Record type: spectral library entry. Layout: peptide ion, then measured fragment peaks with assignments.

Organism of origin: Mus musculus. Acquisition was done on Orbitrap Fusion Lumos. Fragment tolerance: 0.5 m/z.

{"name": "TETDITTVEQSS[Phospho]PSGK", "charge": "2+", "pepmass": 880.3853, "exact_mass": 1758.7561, "mzs": [1201.51, 1200.43, 1103.47, 1099.44, 1085.44, 1084.51, 1067.46, 1002.47, 984.50, 983.43, 900.27, 899.22, 799.42, 784.45, 783.51, 766.23, 765.31, 753.41, 752.28, 726.35, 724.11, 698.26, 682.22, 672.92, 655.34, 654.26, 643.32, 642.20, 637.21, 626.44, 613.04, 599.36, 595.20, 560.04, 555.21, 548.08, 545.25, 544.20, 543.33, 542.19, 537.35, 532.24, 529.25, 527.19, 526.21, 524.24, 515.08, 514.25, 513.24, 512.33, 510.28, 509.18, 508.10, 496.23, 495.34, 491.30, 457.23, 448.11, 447.14, 441.15, 439.15, 431.19, 430.10, 429.06, 413.11, 403.03, 395.21, 389.12, 388.16, 370.12, 368.20, 357.18, 345.92, 332.18, 330.06, 324.24, 314.14, 312.09, 303.15, 302.10, 299.13, 291.06, 285.06, 284.02, 259.08, 254.09, 232.10, 231.12, 217.16, 213.09, 204.11, 203.11, 201.07, 187.15, 186.10, 185.14, 168.00, 140.05, 136.05, 129.15], "intensities": [8, 10, 8, 9, 26, 29, 7, 9, 10, 16, 7, 11, 7, 16, 24, 7, 18, 10, 7, 7, 7, 7, 9, 9, 15, 15, 9, 12, 10, 8, 8, 7, 9, 11, 9, 7, 8, 13, 9, 8, 7, 9, 9, 10, 27, 7, 13, 15, 7, 10, 15, 83, 8, 7, 7, 8, 20, 10, 50, 9, 8, 16, 10, 20, 11, 10, 8, 17, 60, 12, 7, 9, 10, 16, 17, 8, 15, 15, 8, 11, 10, 12, 8, 17, 10, 9, 14, 100, 16, 16, 15, 63, 10, 7, 9, 21, 9, 11, 35, 11], "annotation": ["y11 iso1", "y11", "", "y10", "", "", "", "", "", "", "", "y8", "", "", "", "", "y14^2", "", "y7-18", "", "", "", "", "", "", "", "", "y6", "", "", "", "", "", "", "y5", "", "", "y6-98", "", "b5-18", "y5-18", "a5", "", "", "", "", "", "", "", "", "", "", "", "", "", "", "y5-98", "b4 iso1", "b4", "", "", "", "", "b4-18", "", "", "", "y4 iso1", "y4", "", "", "", "", "b3", "", "", "b3-18", "", "", "", "", "y3", "", "", "", "", "", "b2", "", "b2-18", "", "a2", "", "", "", "", "", "", "", "y1-18"]}
Est. probability: 99%

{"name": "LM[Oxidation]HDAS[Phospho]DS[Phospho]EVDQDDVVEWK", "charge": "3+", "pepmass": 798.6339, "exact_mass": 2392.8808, "mzs": [1214.39, 1134.40, 1133.44, 1001.30, 967.25, 966.27, 950.39, 920.17, 902.46, 893.45, 890.33, 821.56, 782.66, 775.71, 769.54, 762.94, 758.27, 752.99, 715.31, 706.03, 672.36, 671.40, 668.50, 660.09, 644.31, 643.03, 636.92, 619.60, 611.15, 590.88, 582.07, 579.02, 577.27, 568.31, 567.55, 562.32, 561.25, 559.68, 541.03, 538.21, 526.01, 520.27, 513.13, 510.41, 500.99, 497.14, 483.92, 482.43, 481.22, 475.04, 474.17, 469.74, 462.14, 461.39, 460.26, 444.16, 443.16, 442.10, 439.39, 437.85, 428.27, 426.27, 413.12, 410.13, 400.07, 371.23, 359.11, 355.12, 353.84, 349.10, 348.15, 334.17, 333.22, 331.17, 330.09, 316.24, 314.02, 312.06, 306.03, 299.20, 298.23, 285.05, 266.03, 244.07, 227.15, 226.38, 202.12, 199.07, 187.03, 186.04, 185.11, 169.15, 159.07, 152.08, 147.13, 137.03, 136.12, 133.08, 130.05, 129.17], "intensities": [14, 14, 20, 22, 14, 28, 15, 12, 18, 14, 24, 14, 15, 16, 18, 14, 19, 16, 17, 16, 22, 15, 22, 22, 13, 12, 14, 13, 16, 24, 19, 20, 12, 21, 15, 13, 40, 12, 19, 14, 13, 17, 24, 26, 14, 13, 42, 12, 13, 16, 21, 60, 31, 13, 20, 32, 21, 16, 15, 14, 15, 15, 17, 13, 13, 15, 18, 17, 19, 15, 17, 17, 45, 36, 37, 16, 30, 18, 14, 16, 24, 13, 12, 19, 24, 16, 13, 23, 14, 17, 31, 17, 17, 22, 26, 16, 100, 14, 18, 19], "annotation": ["", "y9 iso1", "y9", "", "", "", "", "", "", "", "y7", "", "", "", "", "", "y6-17", "", "", "", "", "", "", "", "", "", "", "", "", "", "b9^2 or b10-98^2", "", "", "", "", "y4 iso1", "y4", "", "", "", "", "", "b4", "", "", "", "", "", "", "", "", "", "y3", "", "", "y3-18", "", "", "", "", "", "", "", "", "", "", "", "", "", "", "", "", "y2", "", "", "", "", "", "", "", "", "", "", "", "", "", "", "", "", "", "", "", "imm(W)", "", "y1", "", "", "", "", ""]}
Est. probability: 99%

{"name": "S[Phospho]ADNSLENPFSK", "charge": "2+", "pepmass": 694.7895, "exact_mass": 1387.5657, "mzs": [1036.32, 1035.50, 922.34, 921.31, 835.39, 834.39, 813.24, 796.21, 722.30, 721.28, 703.42, 699.26, 676.96, 675.24, 664.17, 658.89, 653.96, 637.95, 606.56, 596.21, 592.28, 583.95, 576.25, 575.18, 574.27, 560.25, 558.17, 557.14, 552.03, 548.21, 546.98, 535.24, 532.31, 526.41, 525.30, 524.30, 507.06, 491.18, 482.25, 479.20, 478.20, 464.92, 461.18, 460.17, 457.14, 446.45, 444.07, 443.17, 440.14, 439.08, 428.20, 427.09, 423.00, 412.09, 392.18, 391.20, 381.16, 370.13, 368.03, 367.15, 361.10, 359.06, 353.14, 351.91, 343.14, 342.17, 341.21, 332.15, 330.08, 325.11, 312.03, 297.20, 257.03, 256.06, 250.14, 245.04, 244.03, 239.02, 238.08, 234.17, 230.06, 217.10, 216.14, 213.09, 212.07, 210.07, 204.07, 202.08, 201.13, 174.02, 173.09, 152.95, 152.06, 147.01, 141.07, 140.04, 137.08, 136.07, 130.07, 129.16], "intensities": [6, 19, 8, 19, 11, 16, 5, 6, 10, 25, 10, 5, 5, 9, 6, 8, 5, 7, 6, 11, 27, 9, 5, 8, 7, 5, 9, 9, 5, 6, 5, 6, 5, 5, 10, 6, 14, 7, 5, 16, 69, 10, 5, 10, 16, 9, 6, 6, 8, 11, 7, 7, 6, 6, 6, 11, 15, 14, 6, 8, 5, 7, 7, 5, 8, 9, 6, 10, 13, 8, 16, 7, 6, 65, 6, 6, 8, 5, 15, 29, 7, 7, 11, 5, 6, 7, 5, 7, 6, 18, 7, 11, 61, 15, 12, 6, 11, 100, 12, 9], "annotation": ["y9 iso1", "y9", "y8 iso1", "y8", "y7 iso1", "y7", "b8-98", "", "y6 iso1", "y6", "", "b7-98", "", "", "", "", "", "", "", "", "y5", "", "", "", "y5-18", "", "", "", "", "", "", "", "", "", "", "", "", "", "", "y4 iso1", "y4", "", "", "y4-18", "b5-98", "", "", "", "", "", "", "", "", "", "", "", "y3", "b4-98", "", "", "", "", "", "", "", "", "", "", "", "", "", "", "", "b3-98", "", "", "", "b2", "", "y2", "", "", "", "", "", "", "", "", "", "", "", "", "", "y1", "b2-98", "a1", "", "", "y1-17", ""]}
Est. probability: 98%